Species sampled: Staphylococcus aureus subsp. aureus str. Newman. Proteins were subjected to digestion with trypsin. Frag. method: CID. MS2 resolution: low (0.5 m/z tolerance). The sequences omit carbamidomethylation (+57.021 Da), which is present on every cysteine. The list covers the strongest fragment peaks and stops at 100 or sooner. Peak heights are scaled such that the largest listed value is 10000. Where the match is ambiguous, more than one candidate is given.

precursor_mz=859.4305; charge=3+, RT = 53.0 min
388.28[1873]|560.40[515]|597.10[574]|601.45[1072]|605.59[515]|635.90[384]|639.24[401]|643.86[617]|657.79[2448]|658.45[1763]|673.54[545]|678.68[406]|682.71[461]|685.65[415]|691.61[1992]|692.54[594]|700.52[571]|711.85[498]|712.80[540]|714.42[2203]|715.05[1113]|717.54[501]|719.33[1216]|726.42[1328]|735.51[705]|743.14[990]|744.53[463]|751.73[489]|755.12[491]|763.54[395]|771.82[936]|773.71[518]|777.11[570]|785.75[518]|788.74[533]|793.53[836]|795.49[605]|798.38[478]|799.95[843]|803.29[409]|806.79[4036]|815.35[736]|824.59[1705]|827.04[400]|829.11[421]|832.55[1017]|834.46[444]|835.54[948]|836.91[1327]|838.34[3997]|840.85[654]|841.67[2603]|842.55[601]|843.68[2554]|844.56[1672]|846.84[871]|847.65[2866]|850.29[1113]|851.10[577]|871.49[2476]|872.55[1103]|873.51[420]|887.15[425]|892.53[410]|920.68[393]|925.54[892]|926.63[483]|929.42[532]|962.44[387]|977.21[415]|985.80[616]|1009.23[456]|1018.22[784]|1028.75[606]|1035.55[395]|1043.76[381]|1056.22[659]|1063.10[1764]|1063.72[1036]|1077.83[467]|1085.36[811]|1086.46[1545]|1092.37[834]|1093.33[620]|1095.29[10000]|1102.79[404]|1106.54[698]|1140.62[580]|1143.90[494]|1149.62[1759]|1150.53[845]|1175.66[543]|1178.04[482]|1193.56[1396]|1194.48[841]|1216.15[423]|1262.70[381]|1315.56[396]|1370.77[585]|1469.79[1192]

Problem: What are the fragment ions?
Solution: {"388.28": "y4", "560.40": "y6 +GD", "1035.55": "y11", "1092.37": "y12 +G", "1149.62": "y13 +G", "1262.70": "y14 +I", "892.53": "b7", "601.45": "b10²⁺ +PIV", "657.79": "b11²⁺ +L", "714.42": "b12²⁺ +I", "743.14": "b13²⁺ +G", "771.82": "b14²⁺ +G", "799.95": "b15²⁺ +G", "850.29": "b16²⁺ +T", "1095.29": "b21²⁺", "719.33": "b6-NH3", "841.67": "b16-H2O²⁺", "1093.33": "y12 isotope", "1150.53": "y13 isotope"}

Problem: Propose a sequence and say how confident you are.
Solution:
  FQEHGHRPIVLIGGGTGM(+15.99)IGDPSGK [90%]

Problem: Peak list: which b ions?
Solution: b7, b10, b11, b12, b13, b14, b15, b16 and b21.